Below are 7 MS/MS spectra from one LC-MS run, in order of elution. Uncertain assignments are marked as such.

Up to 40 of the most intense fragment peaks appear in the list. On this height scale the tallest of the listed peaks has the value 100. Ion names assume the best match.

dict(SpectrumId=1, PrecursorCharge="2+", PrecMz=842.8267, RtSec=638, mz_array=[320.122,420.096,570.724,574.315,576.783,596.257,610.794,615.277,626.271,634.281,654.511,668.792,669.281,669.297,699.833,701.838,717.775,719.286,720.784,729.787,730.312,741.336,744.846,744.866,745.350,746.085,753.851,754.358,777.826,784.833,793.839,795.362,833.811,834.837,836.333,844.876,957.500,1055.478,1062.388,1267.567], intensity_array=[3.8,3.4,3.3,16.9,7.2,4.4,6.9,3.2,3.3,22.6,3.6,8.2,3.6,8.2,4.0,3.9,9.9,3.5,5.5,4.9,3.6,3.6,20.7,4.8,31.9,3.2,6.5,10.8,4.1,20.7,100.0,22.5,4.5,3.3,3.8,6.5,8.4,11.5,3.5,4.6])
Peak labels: y5 (574.315), y9 (1055.478), y11 +PD (1267.567), y11(2+) (634.281), y12(2+) +S[Phospho] (717.775), y9-98 (957.500), y12-98(2+) (668.792), b3-98 (320.122), b13-98(2+) (720.784), precursor-98(2+) (793.839), precursor-18(2+) (833.811), y12-98(2+) 13C (669.297)
Leading candidate: SYS[Phospho]PDGKES[Phospho]PSDKK (confidence 0.90)
Modified residues: phosphorylation on S3 and phosphorylation on S9
Theoretical neutral mass: 1683.6430 Da
Precursor error: -2.5 ppm
Matched intensity: 50%
Order taken from the database: S1-Y2, P4-D5, G6-S9, P10-K14

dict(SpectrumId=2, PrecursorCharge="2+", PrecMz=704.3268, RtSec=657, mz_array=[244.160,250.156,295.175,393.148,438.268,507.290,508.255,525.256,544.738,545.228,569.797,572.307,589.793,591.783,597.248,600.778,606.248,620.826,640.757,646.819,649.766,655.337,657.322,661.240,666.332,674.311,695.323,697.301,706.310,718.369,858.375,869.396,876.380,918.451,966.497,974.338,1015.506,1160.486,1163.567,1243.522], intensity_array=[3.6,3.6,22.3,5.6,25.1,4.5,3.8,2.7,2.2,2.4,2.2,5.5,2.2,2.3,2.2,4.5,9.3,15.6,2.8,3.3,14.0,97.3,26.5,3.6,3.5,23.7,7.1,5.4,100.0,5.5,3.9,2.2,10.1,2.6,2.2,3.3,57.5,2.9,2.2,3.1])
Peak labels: y7 (718.369), y9 +AE (918.451), y10 +P (1015.506), y10(2+) (508.255), y11(2+) +K (572.307), y12(2+) +P (620.826), b3 +S[Phospho]PK (393.148), b10(2+) (545.228), b11 +A (1160.486), b3-98 (295.175), b12-98 (1163.567), b12-18 (1243.522), precursor-98(2+) (655.337), precursor-18(2+) (695.323)
Leading candidate: S[Phospho]PKPAESPQSATK (confidence 0.99)
Modified residues: phosphorylation on S1
Theoretical neutral mass: 1406.6443 Da
Precursor error: -3.7 ppm
Matched intensity: 46%
Order taken from the database: A5-E6, S7-S10, T12-K13

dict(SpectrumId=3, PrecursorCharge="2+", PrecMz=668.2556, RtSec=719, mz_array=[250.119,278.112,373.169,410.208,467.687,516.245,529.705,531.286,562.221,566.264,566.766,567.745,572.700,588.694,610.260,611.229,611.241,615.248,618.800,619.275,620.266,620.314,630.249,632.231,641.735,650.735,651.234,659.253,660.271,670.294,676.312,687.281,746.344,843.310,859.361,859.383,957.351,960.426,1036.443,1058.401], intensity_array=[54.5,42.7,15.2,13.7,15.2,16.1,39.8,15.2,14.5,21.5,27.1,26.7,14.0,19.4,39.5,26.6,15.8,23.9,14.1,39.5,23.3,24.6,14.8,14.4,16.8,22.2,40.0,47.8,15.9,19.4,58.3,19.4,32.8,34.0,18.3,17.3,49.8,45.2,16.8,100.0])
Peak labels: y6 (676.312), y7 +S[Phospho] (843.310), y8 +N (957.351), y9 +T (1058.401), y9(2+) (529.705), y10(2+) +Y (611.241), b2 +NY (278.112), y7-98(2+) (373.169), y8-98 (859.383), y9-98 (960.426), b5-98 (562.221), a2 (250.119), precursor-98(2+) (619.275), precursor-18(2+) (659.253)
Leading candidate: NYTNS[Phospho]PEESSK (confidence 0.99)
Modified residues: phosphorylation on S5
Theoretical neutral mass: 1334.5028 Da
Precursor error: -4.6 ppm
Matched intensity: 51%
Order taken from the database: P6-K11

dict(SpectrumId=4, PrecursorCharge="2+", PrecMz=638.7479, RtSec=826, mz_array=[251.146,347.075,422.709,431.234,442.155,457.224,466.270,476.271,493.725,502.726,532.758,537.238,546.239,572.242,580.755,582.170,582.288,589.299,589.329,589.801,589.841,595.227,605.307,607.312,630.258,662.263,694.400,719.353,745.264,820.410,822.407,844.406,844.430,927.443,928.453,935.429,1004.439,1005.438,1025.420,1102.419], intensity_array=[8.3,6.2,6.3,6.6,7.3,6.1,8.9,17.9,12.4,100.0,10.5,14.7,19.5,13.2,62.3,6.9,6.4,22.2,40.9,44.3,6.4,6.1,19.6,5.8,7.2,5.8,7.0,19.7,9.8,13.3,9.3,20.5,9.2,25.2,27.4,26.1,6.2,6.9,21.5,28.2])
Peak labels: y4 (476.271), y5 +E (605.307), y6 +N (719.353), y7 +T (820.410), y8 +D (935.429), y9 +S[Phospho] (1102.419), y10(2+) +S (595.227), y9-98 (1004.439), y9-98(2+) (502.726), y10-98(2+) (546.239), y9-98 13C (1005.438)
Leading candidate: SSS[Phospho]DTNESEIK (confidence 0.95)
Modified residues: phosphorylation on S3
Theoretical neutral mass: 1275.4868 Da
Precursor error: -4.3 ppm
Matched intensity: 38%
Order taken from the database: S8-K11

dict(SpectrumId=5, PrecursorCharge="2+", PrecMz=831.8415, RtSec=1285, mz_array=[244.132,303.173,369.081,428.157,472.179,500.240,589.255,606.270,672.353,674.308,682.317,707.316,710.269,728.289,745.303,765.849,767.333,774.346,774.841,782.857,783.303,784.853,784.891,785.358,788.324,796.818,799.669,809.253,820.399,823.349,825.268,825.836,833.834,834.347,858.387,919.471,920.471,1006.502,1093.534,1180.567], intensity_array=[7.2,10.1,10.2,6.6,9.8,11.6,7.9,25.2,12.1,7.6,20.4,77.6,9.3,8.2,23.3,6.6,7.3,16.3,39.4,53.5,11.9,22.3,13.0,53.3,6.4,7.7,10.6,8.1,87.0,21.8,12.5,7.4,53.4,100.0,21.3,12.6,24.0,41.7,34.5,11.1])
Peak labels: y5 (606.270), y6 +T (707.316), y7 +I (820.399), y8 +V (919.471), y9 +S (1006.502), y10 +S (1093.534), y11 +S (1180.567), y14(2+) +NS[Phospho]N (788.324), b3 +SNS[Phospho] (369.081), y13-98(2+) (682.317), b5-98 (472.179), b8-98 (745.303), b8-18 (825.268), b9-98 (858.387), precursor-98(2+) (782.857)
Leading candidate: SNS[Phospho]NSSSVITTEDNK (confidence 0.90); or S[Phospho]NSNSSSVITTEDNK (confidence 0.05)
Localization is not certain.
Modified residues: phosphorylation on S3
Theoretical neutral mass: 1661.6782 Da
Precursor error: -5.8 ppm
Matched intensity: 48%
Order taken from the database: N2-S3, T11-K15

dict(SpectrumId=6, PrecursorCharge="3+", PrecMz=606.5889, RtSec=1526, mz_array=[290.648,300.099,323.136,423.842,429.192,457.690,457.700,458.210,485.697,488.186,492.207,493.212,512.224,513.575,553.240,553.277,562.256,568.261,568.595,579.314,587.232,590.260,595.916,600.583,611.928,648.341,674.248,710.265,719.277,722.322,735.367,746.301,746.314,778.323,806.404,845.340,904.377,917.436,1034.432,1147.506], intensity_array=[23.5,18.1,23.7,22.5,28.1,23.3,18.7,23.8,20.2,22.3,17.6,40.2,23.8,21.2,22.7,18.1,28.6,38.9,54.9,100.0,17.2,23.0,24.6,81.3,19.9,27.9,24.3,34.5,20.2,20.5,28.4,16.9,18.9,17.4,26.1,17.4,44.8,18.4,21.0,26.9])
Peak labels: y5 (579.314), y6 +S[Phospho] (746.314), y8 +AS (904.377), y14(2+) (845.340), b4 (512.224), b7(2+) +C[Carbamidomethyl]LE (457.700), b8(2+) +A (493.212), b12(2+) (719.277), y6-98 (648.341), y7-98 (735.367), y8-98 (806.404), b12-18(2+) (710.265), precursor-18(3+) (600.583)
Leading candidate: KDMHC[Carbamidomethyl]LEASS[Phospho]PTFSK (confidence 0.95)
Modified residues: carbamidomethylation on C5 and phosphorylation on S10
Theoretical neutral mass: 1816.7525 Da
Precursor error: -4.2 ppm
Matched intensity: 43%
Order taken from the database: D2-H4, C5-E7, P11-T12, F13-K15

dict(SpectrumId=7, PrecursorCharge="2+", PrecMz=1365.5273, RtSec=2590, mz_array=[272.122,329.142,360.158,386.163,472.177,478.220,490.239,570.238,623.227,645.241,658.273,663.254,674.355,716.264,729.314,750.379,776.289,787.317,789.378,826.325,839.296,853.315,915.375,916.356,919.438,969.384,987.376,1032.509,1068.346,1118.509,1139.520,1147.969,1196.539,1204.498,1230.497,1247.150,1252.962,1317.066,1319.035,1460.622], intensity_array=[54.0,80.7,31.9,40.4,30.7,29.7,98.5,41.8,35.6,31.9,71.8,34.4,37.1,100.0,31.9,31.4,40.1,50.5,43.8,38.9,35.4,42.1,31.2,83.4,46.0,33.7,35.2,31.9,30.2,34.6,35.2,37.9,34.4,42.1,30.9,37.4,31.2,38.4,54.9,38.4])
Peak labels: y3 +WER (490.239), y5 +AL (674.355), y6 +D (789.378), y9 +AEE (1118.509), b3 +AEA (272.122), b4 +G (329.142), b7 +EAE (658.273), b8 +E (787.317), b9 +E (916.356), b10 +A (987.376), y10-17 (1230.497), y13-98 (1460.622), b10-18 (969.384)
Leading candidate: AEAGEAEEEAGAGSGS[Phospho]EAEEDALWER (confidence 0.70); or AEAGEAEEEAGAGS[Phospho]GSEAEEDALWER (confidence 0.20)
Localization is not certain.

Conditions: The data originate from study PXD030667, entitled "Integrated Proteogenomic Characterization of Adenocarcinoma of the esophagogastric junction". The sample analysed here came from Homo sapiens. The proteins underwent trypsin digestion. The peptides were measured on autoflex.